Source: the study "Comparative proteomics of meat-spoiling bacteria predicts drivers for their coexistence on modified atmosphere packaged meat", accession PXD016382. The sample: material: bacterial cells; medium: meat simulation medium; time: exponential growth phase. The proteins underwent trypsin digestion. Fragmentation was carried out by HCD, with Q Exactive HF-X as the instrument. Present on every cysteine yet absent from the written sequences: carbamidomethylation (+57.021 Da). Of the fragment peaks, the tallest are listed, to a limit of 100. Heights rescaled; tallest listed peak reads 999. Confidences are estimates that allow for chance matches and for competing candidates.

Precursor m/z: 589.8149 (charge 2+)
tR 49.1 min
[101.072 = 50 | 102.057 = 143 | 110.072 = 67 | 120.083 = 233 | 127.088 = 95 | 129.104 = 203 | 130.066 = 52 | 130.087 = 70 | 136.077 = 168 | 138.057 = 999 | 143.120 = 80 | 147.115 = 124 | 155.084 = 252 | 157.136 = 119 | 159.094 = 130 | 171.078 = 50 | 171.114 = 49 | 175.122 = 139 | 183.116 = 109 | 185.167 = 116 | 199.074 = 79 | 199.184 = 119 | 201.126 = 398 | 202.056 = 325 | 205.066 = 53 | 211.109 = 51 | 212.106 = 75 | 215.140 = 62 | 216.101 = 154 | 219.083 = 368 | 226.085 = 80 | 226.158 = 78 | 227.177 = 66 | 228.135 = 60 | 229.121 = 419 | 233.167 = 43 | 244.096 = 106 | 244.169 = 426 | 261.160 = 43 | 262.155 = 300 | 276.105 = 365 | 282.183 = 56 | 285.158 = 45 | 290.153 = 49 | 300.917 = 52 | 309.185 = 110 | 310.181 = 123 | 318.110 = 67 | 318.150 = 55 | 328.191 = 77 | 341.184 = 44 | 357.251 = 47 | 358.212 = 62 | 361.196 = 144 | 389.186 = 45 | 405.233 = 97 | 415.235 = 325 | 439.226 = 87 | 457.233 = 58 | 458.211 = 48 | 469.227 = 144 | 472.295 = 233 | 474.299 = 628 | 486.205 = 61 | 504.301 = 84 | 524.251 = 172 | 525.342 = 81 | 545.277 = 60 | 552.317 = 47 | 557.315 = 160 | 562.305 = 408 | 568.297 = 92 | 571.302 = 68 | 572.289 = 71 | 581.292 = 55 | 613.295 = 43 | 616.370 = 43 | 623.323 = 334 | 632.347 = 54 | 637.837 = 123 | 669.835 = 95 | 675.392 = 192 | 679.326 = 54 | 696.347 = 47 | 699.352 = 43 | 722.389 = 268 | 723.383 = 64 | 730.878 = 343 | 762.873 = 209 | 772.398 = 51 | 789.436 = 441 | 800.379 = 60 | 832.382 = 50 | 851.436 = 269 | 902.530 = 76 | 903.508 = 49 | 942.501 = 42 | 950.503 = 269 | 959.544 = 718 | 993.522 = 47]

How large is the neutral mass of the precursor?
1177.615 Da, where the mass equals 2 times (m/z − 1.00728).

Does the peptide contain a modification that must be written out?
Negative.

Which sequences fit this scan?
1. EVVEVVFDSR (98%)

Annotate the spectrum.
mz,ion
102.057,a1
120.083,immonium F
175.122,y1
201.126,a2
211.109,b2-H2O
229.121,b2
262.155,y2
310.181,b3-H2O
328.191,b3
439.226,b4-H2O
457.233,b4
524.251,y4
581.292,prec-NH3²⁺
623.323,y5
722.389,y6
851.436,y7
950.503,y8
Another precursor seems to contribute: AM[+15.9949]GLNLFGNPK [z=2] - y1 147.115, b2 219.083, y2 244.169, b3 276.105, y3 358.212, y4 415.235, y5 562.305, y6 675.392, y7 789.436, y9 959.544